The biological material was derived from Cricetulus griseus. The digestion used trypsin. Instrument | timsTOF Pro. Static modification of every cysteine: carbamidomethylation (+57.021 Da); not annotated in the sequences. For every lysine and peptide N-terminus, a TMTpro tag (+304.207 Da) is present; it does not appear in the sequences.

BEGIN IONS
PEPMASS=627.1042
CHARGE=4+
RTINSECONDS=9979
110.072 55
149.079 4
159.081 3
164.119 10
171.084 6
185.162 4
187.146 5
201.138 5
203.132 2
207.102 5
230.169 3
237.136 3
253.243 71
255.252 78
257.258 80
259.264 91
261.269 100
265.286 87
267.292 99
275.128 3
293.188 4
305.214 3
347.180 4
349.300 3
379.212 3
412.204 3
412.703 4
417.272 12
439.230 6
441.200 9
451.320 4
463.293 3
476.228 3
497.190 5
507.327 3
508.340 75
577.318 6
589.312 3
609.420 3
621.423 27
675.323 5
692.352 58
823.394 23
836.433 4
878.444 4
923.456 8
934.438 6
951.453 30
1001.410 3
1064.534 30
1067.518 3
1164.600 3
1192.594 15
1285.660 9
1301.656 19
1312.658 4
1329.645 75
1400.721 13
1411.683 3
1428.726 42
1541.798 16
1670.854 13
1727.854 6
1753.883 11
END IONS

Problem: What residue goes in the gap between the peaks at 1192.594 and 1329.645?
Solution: The residue matching the gap of 137.051 is histidine (H), residue mass 137.059.

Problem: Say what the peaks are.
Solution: [(451.32, "y1 +K"), (508.34, "y2 +G"), (621.42, "y3 +I"), (577.32, "b3 +GTN"), (692.35, "b4 +D"), (823.39, "b5 +M"), (951.45, "b6 +Q"), (1064.53, "b7 +L"), (1192.59, "b8 +Q"), (1329.65, "b9 +H"), (1428.73, "b10 +V"), (1541.80, "b11 +I"), (1670.85, "b12 +E"), (675.32, "b4-NH3"), (1411.68, "b10-NH3"), (1753.88, "b13-H2O"), (923.46, "a6"), (1164.60, "a8"), (1301.66, "a9"), (1400.72, "a10"), (110.07, "imm. H"), (305.21, "cleaved tag")]

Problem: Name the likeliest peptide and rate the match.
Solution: GTNDMQLQHVIETLIGK - 99%

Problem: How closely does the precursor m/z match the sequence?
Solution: Calculated m/z 627.1052 implies an error of -1.6 ppm.

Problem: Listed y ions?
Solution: y1, y2 and y3.

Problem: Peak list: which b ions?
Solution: b3, b4, b5, b6, b7, b8, b9, b10, b11 and b12.

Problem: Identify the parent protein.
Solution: T-complex protein 1 subunit epsilon (Cct5, G3H7K5), residues 497 to 513.